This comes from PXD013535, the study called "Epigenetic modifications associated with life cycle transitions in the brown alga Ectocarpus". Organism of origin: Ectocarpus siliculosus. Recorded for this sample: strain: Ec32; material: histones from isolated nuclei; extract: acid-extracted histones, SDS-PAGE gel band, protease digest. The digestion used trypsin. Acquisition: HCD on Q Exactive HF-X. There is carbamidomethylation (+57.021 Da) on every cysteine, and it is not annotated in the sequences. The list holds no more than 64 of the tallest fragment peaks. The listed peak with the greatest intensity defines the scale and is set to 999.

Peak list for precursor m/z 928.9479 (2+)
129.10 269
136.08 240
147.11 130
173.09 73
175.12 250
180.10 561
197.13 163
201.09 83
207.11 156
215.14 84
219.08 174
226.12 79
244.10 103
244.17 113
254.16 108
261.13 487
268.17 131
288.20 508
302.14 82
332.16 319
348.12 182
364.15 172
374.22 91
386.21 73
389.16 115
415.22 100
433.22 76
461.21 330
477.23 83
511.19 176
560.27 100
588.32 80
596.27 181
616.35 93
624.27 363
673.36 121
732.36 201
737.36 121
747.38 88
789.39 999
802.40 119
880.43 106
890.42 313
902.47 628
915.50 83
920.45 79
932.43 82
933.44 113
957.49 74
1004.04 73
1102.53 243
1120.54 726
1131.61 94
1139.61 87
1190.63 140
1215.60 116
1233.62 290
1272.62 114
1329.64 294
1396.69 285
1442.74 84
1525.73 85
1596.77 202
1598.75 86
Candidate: IM(+15.99)AEYIW(+31.99)IGGSGQDLR 90%
Mods: oxidation on M2 and dioxidation on W7
Bonds covered: 10 of 15
Protein match: Glutamine synthetase (Esi_0188_0004, D7FPA6)
Protein positions: 29-44
Organism: Ectocarpus siliculosus
Identified fragments:
imm Y 136.08
internal AE-CO 173.09
y1 175.12
b2-CH4SO 197.13
internal AE 201.09
internal M(+15.99)A 219.08
b2 261.13
b3-CH4SO 268.17
y2 288.20
b3 332.16
internal M(+15.99)AE 348.12
internal AEY 364.15
y3-NH3 386.21
a4 433.22
b4 461.21
internal AEYI 477.23
internal M(+15.99)AEY 511.19
b5-CH4SO 560.27
a5 596.27
b5 624.27
b6-CH4SO 673.36
y7 732.36
b6 737.36
y8 789.39
y9 902.47
y10-H2O 1102.53
y10 1120.54
y11 1233.62
y12 1396.69
y13 1525.73
y14 1596.77